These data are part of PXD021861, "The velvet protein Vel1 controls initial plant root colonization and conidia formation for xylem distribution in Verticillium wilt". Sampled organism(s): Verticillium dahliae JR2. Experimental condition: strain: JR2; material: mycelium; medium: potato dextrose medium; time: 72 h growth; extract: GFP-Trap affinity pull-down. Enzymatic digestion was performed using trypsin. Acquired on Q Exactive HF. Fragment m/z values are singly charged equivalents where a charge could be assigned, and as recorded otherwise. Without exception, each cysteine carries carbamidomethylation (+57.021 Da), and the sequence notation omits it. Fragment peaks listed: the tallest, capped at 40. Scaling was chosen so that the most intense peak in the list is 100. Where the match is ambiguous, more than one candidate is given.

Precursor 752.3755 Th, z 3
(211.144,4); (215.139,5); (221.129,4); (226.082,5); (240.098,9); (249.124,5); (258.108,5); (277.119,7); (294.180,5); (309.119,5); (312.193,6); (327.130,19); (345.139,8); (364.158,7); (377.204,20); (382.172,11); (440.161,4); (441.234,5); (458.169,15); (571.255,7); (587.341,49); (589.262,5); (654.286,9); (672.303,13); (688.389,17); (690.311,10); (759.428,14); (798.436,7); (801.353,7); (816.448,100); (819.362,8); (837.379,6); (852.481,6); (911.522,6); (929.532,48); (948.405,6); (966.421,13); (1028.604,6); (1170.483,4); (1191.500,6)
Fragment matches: 211.144: int PI, 215.139: int LT, 221.129: int TF-CO, 240.098: b2-H2O, 249.124: int TF, 258.108: b2, 277.119: int FE, 294.180: int TPI-H2O, 312.193: int TPI, 327.130: b3-H2O, 345.139: b3, 377.204: y3, 441.234: int PITE, 458.169: b4-H2O, 571.255: b5-H2O, 587.341: y5, 589.262: b5, 672.303: b6-H2O, 688.389: y6, 690.311: b6, 759.428: y7, 798.436: y8-H2O, 816.448: y8, 819.362: b7-H2O, 837.379: b7, 911.522: y9-H2O, 929.532: y9, 948.405: b8-H2O, 966.421: b8, 1028.604: y10
Best hit: EQSMLTFESSSVLGATPITEK
Confidence in the match: high
Modified residues: none
Theoretical neutral mass: 2254.1039 Da
Error: +0.4 ppm
Matched intensity: 87%
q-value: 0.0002
From protein: Nuclear transport factor 2 (BJF96_g87, A0A2J8CQF1)
Residues: 34-54